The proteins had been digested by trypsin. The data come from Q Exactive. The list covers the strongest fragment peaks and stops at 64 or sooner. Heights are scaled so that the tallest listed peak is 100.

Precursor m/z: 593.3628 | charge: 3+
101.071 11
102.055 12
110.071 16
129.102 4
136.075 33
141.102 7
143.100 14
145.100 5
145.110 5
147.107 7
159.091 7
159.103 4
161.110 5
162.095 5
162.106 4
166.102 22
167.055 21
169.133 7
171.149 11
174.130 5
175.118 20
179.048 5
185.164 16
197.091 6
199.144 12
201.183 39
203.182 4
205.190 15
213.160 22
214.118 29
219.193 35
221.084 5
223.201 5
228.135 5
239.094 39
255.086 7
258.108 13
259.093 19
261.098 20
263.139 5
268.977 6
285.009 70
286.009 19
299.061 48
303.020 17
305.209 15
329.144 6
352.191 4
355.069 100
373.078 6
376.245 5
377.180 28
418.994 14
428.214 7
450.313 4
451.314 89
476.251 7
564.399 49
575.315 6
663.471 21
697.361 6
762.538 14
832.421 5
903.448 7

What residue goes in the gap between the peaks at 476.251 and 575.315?
That is a gap of 99.064, so it matches valine (V) (residue mass 99.068).

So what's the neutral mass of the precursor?
1777.067 Da, the result of (m/z minus 1.00728) times 3.

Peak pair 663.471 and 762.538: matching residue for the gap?
Gap of 99.067 observed, consistent with residue mass 99.068 for valine (V).

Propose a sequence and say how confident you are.
1) VNYVVQEAIVVIK[iTRAQ8plex] (confidence 0.99)

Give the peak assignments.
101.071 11 imm. Q
102.055 12 imm. E
110.071 16 ?
129.102 4 ?
136.075 33 imm. Y
141.102 7 ?
143.100 14 ?
145.100 5 ?
145.110 5 ?
147.107 7 ?
159.091 7 ?
159.103 4 ?
161.110 5 ?
162.095 5 ?
162.106 4 ?
166.102 22 ?
167.055 21 ?
169.133 7 ?
171.149 11 ?
174.130 5 ?
175.118 20 ?
179.048 5 ?
185.164 16 ?
197.091 6 b2-NH3
199.144 12 ?
201.183 39 ?
203.182 4 ?
205.190 15 ?
213.160 22 ?
214.118 29 b2
219.193 35 ?
221.084 5 ?
223.201 5 ?
228.135 5 ?
239.094 39 ?
255.086 7 ?
258.108 13 ?
259.093 19 ?
261.098 20 ?
263.139 5 ?
268.977 6 ?
285.009 70 ?
286.009 19 ?
299.061 48 ?
303.020 17 ?
305.209 15 intact tag
329.144 6 QEA internal
352.191 4 ?
355.069 100 ?
373.078 6 ?
376.245 5 ?
377.180 28 b3
418.994 14 ?
428.214 7 VQEA internal
450.313 4 ?
451.314 89 y1
476.251 7 b4
564.399 49 y2
575.315 6 b5
663.471 21 y3
697.361 6 ?
762.538 14 y4
832.421 5 b7
903.448 7 b8

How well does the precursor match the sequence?
That is an error of +0.5 ppm, since the calculated m/z is 593.3625.

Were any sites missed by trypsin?
None present.